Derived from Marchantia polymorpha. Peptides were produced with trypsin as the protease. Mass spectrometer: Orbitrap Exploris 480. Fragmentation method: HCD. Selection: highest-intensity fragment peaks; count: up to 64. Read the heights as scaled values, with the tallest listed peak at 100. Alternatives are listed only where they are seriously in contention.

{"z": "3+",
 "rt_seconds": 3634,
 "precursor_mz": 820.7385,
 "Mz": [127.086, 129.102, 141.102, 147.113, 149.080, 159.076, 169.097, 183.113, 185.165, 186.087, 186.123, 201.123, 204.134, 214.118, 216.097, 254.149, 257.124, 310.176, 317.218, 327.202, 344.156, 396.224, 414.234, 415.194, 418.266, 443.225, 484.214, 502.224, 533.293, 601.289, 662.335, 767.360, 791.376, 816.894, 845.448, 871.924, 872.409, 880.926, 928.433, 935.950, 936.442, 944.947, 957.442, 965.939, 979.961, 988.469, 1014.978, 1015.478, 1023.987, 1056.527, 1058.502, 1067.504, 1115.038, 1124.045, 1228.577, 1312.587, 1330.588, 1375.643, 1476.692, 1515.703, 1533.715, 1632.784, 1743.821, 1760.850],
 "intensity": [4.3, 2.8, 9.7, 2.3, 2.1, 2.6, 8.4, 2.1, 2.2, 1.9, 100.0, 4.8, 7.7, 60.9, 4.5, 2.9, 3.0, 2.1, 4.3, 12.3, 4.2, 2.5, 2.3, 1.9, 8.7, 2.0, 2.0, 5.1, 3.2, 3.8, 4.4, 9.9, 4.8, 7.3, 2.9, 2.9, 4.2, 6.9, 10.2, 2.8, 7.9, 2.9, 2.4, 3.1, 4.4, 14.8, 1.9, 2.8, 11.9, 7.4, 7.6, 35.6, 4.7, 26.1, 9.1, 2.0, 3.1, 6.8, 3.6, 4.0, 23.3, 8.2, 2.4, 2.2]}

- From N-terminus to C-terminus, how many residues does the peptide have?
  Length: 23 residues.

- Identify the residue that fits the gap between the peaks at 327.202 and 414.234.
  With a residue mass of 87.032, serine (S) matches the gap of 87.032.

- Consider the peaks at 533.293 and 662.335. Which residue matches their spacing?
  The step is 129.042; glutamate (E) has residue mass 129.043 and matches it.

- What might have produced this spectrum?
  NVISASQQVGTFGDKHEEDTLGK
Conf.: 99%

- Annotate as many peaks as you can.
  m/z 147.11: y1
m/z 204.13: y2
m/z 317.22: y3
m/z 418.27: y4
m/z 533.29: y5
m/z 662.34: y6
m/z 791.38: y7
m/z 928.43: y8
m/z 1056.53: y9
m/z 1228.58: y11
m/z 1375.64: y12
m/z 1476.69: y13
m/z 1533.72: y14
m/z 767.36: y14^2+
m/z 1632.78: y15
m/z 816.89: y15^2+
m/z 1760.85: y16
m/z 880.93: y16^2+
m/z 944.95: y17^2+
m/z 988.47: y18^2+
m/z 1023.99: y19^2+
m/z 1067.50: y20^2+
m/z 1124.05: y21^2+
m/z 214.12: b2
m/z 327.20: b3
m/z 414.23: b4
m/z 129.10: y1-18
m/z 201.12: y4-17^2+
m/z 1515.70: y14-18
m/z 1743.82: y16-17
m/z 871.92: y16-18^2+
m/z 872.41: y16-17^2+
m/z 935.95: y17-18^2+
m/z 936.44: y17-17^2+
m/z 979.96: y18-17^2+
m/z 1014.98: y19-18^2+
m/z 1015.48: y19-17^2+
m/z 1058.50: y20-18^2+
m/z 1115.04: y21-18^2+
m/z 310.18: b3-17
m/z 396.22: b4-18
m/z 186.12: a2
m/z 159.08: SA internal
m/z 216.10: SQ internal
m/z 257.12: QQ internal
m/z 344.16: SQQ internal
m/z 415.19: ASQQ internal
m/z 443.23: SQQV internal

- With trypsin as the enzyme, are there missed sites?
  missed=1; after K15.

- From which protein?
  Uncharacterized protein (AXG93_2381s1380, A0A176VQ56), residues 367 to 389.